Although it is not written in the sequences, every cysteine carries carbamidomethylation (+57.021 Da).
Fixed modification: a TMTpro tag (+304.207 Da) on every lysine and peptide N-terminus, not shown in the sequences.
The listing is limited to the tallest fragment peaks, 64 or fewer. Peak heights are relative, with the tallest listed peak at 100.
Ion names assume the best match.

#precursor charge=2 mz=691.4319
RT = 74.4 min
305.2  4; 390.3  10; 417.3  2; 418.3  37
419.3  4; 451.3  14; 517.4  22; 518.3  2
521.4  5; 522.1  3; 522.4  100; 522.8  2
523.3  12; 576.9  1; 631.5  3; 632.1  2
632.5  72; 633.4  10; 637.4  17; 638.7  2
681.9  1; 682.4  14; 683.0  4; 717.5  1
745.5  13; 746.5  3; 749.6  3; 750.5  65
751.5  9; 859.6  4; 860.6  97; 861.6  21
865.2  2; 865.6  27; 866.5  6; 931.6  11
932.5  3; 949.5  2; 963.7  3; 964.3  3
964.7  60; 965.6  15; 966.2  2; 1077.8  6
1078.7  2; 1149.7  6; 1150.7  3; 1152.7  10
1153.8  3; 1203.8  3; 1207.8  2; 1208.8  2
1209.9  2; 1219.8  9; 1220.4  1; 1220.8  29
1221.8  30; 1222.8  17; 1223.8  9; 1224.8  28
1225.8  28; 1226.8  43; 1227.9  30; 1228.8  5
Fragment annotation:
390.3 → a1
418.3 → b1
419.3 → b1 iso1
451.3 → y1
517.4 → b2
518.3 → b2 iso1
522.4 → y2
632.5 → b3
633.4 → b3 iso1
637.4 → y3
682.4 → precursor-H2O++
745.5 → b4
746.5 → b4 iso1
750.5 → y4
751.5 → y4 iso1
860.6 → b5
861.6 → b5 iso1
865.6 → y5
866.5 → y5 iso1
931.6 → b6
932.5 → b6 iso1
964.7 → y6
965.6 → y6 iso1
Call: IVDLDAK
Confidence: confident, 99%
Calculated mass: 1380.8474 Da; Precursor error: +1.4 ppm; Share of listed intensity explained: 66%; From protein: VWFA domain-containing protein (LOC715292, F6Q2F7); Protein positions: 804-810; Precursor neutral mass: 1380.849 Da

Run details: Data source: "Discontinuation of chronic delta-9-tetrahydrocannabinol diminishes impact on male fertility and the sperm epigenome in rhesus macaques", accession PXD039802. Source organism: Macaca mulatta. Digest: trypsin. Mass spectrometer: Orbitrap Fusion. Low-resolution MS/MS; allow 0.5 m/z on fragment masses.